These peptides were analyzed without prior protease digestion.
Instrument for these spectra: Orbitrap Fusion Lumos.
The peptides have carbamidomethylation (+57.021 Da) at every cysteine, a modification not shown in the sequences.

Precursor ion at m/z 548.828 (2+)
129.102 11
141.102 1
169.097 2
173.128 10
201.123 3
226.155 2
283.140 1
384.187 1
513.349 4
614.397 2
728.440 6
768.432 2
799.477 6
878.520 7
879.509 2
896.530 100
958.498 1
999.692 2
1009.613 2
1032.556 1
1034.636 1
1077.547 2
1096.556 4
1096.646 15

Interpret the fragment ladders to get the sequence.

The neutral mass is 1095.641 Da for the 2+ precursor at m/z 548.828.

y series, reading in from the C-terminus, initial value water plus a proton (19.018):
y 513.349: +494.331 = an unread stretch
y 614.397: +101.048 = T
y 728.440: +114.043 = N
y 799.477: +71.037 = A
y 896.530: +97.053 = P
y 1009.613: +113.083 = L/I
From the last y ion to the intact peptide (MH+): 87.04 = S

So far the sequence reads SLPANT<gap 494.331>, with masses in place of the unread parts. L is written for L/I.

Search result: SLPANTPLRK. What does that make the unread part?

PLRK accounts for the 494.331 gap (calc. 494.333).
Its calculated mass is 1095.640 Da, and the precursor gives 1095.641.

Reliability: 0.99
Fragment assignments:
ion	m/z
y4	513.349
y5	614.397
y6	728.440
y7	799.477
y8	896.530
y9	1009.613
b2	201.123
y1-H2O	129.102
y8-H2O	878.520
y8-NH3	879.509
a2	173.128
prec	1096.646
internal-PA-CO	141.102
internal-PA	169.097
internal-PAN	283.140
internal-PANT	384.187